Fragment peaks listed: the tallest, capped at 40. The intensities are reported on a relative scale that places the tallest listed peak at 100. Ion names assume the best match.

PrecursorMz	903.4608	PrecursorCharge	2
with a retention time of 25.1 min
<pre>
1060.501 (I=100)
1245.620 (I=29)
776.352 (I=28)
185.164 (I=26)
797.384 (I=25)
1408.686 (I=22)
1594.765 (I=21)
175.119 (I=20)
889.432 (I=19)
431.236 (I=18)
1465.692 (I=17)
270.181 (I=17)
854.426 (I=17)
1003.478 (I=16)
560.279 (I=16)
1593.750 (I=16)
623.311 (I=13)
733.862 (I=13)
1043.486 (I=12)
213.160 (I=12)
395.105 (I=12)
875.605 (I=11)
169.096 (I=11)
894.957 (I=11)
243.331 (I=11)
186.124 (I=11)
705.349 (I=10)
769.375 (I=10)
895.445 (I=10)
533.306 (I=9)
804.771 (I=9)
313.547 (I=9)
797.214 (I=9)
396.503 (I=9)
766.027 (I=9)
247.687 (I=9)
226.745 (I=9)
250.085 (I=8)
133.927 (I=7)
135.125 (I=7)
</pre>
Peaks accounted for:
1060.501: y9
1245.620: y10
776.352: y6
185.164: a2
797.384: y14(2+)
1408.686: y11
1594.765: y14 13C
175.119: y1
889.432: y7
431.236: y3
1465.692: y12
270.181: b3
1003.478: y8
560.279: y4
1593.750: y14
623.311: y10(2+)
213.160: b2
Top candidate: VLGAGYK[+57.0215]GNLSEEQQR (strong)
Mods: carbamidomethylation on K7
Elemental formula: C76H124N24O27
Monoisotopic mass: 1804.9068 Da
Precursor mass error: +0.2 ppm
Measured neutral mass: 1804.907 Da

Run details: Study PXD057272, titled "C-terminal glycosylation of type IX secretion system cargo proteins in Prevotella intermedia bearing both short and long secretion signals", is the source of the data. Biological source: Prevotella intermedia ATCC 25611 = DSM 20706. The sample: strain: ATCC 25611; medium: brain-heart infusion and tryptic soy broth with hemin, vitamin K and cysteine; time: 24 h growth. Proteins were digested with trypsin. Instrument: Orbitrap Fusion Lumos.